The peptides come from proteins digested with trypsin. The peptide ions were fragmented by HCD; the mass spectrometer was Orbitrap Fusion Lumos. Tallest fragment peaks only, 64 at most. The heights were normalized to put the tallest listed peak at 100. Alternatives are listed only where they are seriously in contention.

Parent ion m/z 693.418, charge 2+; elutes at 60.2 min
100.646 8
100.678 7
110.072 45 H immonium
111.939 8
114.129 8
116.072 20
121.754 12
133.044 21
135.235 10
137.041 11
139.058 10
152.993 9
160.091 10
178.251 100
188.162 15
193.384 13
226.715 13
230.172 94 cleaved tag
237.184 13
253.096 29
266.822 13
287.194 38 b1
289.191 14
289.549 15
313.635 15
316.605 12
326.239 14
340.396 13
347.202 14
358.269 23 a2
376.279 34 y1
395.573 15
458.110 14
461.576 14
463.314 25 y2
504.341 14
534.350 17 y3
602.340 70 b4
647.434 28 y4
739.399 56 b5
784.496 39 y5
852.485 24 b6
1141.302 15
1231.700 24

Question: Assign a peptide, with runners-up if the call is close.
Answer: [TMT6plex]-GVTDHLASK[TMT6plex] (confidence 0.99)

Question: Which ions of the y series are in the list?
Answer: y1, y2, y3, y4 and y5.

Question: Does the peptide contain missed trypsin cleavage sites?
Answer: Count: 0.